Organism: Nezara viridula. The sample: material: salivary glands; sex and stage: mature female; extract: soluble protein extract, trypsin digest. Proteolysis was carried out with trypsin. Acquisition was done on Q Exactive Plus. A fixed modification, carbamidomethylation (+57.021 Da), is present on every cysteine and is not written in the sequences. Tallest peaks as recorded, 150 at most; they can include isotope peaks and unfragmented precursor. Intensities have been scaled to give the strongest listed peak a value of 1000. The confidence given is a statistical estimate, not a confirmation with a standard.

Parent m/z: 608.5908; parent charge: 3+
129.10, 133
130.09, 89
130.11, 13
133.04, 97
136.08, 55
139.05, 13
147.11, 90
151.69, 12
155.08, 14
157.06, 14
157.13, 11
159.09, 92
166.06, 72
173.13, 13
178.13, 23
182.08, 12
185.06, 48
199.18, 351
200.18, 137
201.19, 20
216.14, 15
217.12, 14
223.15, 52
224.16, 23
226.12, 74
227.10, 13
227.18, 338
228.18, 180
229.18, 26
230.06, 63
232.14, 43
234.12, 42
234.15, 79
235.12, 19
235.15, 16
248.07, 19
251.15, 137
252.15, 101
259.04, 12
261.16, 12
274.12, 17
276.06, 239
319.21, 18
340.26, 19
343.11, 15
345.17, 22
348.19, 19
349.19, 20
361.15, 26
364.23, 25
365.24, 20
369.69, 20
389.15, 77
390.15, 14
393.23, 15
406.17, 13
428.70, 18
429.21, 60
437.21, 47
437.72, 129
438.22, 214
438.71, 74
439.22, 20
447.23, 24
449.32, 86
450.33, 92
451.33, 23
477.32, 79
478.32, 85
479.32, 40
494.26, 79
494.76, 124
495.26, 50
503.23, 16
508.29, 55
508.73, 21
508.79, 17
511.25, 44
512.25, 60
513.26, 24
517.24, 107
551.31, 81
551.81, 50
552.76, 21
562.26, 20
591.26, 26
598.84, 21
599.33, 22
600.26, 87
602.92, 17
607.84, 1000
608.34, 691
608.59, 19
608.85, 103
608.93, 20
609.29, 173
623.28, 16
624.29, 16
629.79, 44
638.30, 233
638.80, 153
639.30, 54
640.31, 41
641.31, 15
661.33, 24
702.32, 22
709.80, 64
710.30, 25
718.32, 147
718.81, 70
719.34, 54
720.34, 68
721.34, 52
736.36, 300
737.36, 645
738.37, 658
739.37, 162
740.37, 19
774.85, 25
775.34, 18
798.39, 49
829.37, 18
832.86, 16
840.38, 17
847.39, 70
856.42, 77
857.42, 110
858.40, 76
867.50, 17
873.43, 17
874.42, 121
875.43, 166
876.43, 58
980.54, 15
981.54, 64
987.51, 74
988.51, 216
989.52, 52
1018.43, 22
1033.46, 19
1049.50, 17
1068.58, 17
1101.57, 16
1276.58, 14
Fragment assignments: 147.11 [y1], 447.23 [y3], 562.26 [y4], 661.33 [y5], 798.39 [y6], 1049.50 [y8], 638.30 [y10 2+], 774.85 [y12 2+], 276.06 [b2], 389.15 [b3], 129.10 [y1-H2O], 130.09 [y1-NH3], 629.79 [y10-NH3 2+], 709.80 [y11-NH3 2+], 133.04 [a1], 248.07 [a2], 361.15 [a3], 602.92 [prec-NH3 3+], 608.59 [prec 3+], 159.09 [imm W], 130.11 [y1-H2O isotope], 390.15 [b3 isotope], 638.80 [y10 2+ isotope], 639.30 [y10 2+ 2nd isotope], 710.30 [y11-NH3 2+ isotope]
First choice: CDICPENHHVDNWK
Match probability: 99%
Lower-ranked matches: none
Modifications: only the fixed ones | Molecular formula: C76H110N24O25S2 | Theoretical neutral mass: 1822.7515 Da | Intensity explained: 15% | Bond coverage: 9 of 13 | Precursor neutral mass: 1822.751 Da | Residues whose order the peaks leave open: C1-D2, P5-E6, N7-H8, N12-W13